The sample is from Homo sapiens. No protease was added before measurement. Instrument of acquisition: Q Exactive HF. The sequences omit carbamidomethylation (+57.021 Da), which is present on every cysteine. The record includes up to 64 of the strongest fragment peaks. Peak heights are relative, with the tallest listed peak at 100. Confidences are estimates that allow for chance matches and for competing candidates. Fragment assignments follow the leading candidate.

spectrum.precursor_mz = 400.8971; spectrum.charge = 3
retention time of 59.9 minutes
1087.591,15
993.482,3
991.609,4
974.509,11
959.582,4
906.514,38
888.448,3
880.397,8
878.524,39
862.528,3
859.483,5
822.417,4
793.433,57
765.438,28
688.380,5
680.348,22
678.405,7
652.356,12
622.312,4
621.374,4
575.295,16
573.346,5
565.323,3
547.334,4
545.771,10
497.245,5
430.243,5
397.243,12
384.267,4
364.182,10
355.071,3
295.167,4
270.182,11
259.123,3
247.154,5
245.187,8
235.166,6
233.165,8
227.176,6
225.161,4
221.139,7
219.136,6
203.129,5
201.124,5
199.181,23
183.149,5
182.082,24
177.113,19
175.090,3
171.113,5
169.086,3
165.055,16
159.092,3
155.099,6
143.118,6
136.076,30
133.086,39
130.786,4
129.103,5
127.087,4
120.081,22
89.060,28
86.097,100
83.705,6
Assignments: 86.097 = immonium L/I, 136.076 = immonium Y, 143.118 = int(GL-CO), 171.113 = int(GL), 182.082 = y_1, 199.181 = a_2, 227.176 = b_2, 295.167 = y_2, 430.243 = y_7++, 621.374 = y_5, 765.438 = a_7, 793.433 = b_7, 859.483 = y_7, 878.524 = a_8, 906.514 = b_8, 974.509 = y_8, 1087.591 = y_9
First choice: LLDTHRGLLY (0.99)
Formula: C55H89N15O15 | Precursor mass error: +2.7 ppm | Explained intensity: 51% | Bond coverage: 7 of 9 | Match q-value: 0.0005 | Protein: Semaphorin-4B (SEMA4B, Q9NPR2) | Taxon: Homo sapiens | Measured neutral mass: 1199.669 Da | Order not shown by the fragments: T4-H5, R6-G7